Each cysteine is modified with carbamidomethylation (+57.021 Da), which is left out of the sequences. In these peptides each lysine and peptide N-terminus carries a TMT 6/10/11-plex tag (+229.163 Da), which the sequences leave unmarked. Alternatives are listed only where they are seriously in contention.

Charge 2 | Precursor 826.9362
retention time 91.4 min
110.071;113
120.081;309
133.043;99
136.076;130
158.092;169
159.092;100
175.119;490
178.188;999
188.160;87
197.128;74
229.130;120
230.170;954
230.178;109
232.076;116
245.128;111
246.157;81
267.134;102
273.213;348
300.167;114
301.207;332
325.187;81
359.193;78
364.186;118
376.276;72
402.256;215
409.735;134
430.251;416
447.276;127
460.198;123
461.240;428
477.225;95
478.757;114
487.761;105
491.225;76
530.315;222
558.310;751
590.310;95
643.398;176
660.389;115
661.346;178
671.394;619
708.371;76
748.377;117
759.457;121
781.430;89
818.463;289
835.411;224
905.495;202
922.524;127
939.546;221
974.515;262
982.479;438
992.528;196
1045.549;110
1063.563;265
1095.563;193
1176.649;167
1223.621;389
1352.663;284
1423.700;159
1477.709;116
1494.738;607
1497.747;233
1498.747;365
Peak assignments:
| m/z | ion |
|---|---|
| 175.119 | y1 |
| 246.157 | y2 |
| 477.225 | y4 |
| 590.310 | y5 |
| 661.346 | y6 |
| 748.377 | y7 |
| 835.411 | y8 |
| 982.479 | y9 |
| 1095.563 | y10 |
| 1223.621 | y11 |
| 1352.663 | y12 |
| 301.207 | b1 |
| 430.251 | b2 |
| 558.310 | b3 |
| 671.394 | b4 |
| 818.463 | b5 |
| 905.495 | b6 |
| 992.528 | b7 |
| 1063.563 | b8 |
| 1176.649 | b9 |
| 158.092 | y1-NH3 |
| 229.130 | y2-NH3 |
| 300.167 | y3-NH3 |
| 460.198 | y4-NH3 |
| 974.515 | b7-H2O |
| 1045.549 | b8-H2O |
| 273.213 | a1 |
| 402.256 | a2 |
| 530.315 | a3 |
| 643.398 | a4 |
| 232.076 | CA internal |
| 359.193 | SSAL internal |
| 120.081 | imm(F) |
| 133.043 | imm(C(cam)) |
| 230.170 | whole tag |
Suggested sequence: AEQLFSSALCAAR (prob. 0.99)
Elemental formula: C68[13C]4H118N19[15N]O22S
Theoretical neutral mass: 1651.8555 Da
Precursor mass error: +1.4 ppm
Explained intensity: 63%
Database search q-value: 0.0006
Protein: Chronophin (PDXP, Q96GD0)
Organism: Homo sapiens
Precursor neutral mass: 1651.858 Da

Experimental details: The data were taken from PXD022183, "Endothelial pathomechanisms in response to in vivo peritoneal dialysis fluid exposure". The analysed material came from Homo sapiens. The study examines how exposure to conventional glucose-based peritoneal dialysis fluid changes the proteome of peritoneal vascular endothelium. Omental arterioles were micro-dissected from biopsies of children on peritoneal dialysis and of age-matched controls with normal renal function, then compared by TMT multiplexed proteomics; a parallel in vitro endothelial cell model tested dialysis fluid with and without alanyl-glutamine. The proteins underwent trypsin digestion. Instrument: Q Exactive, HCD.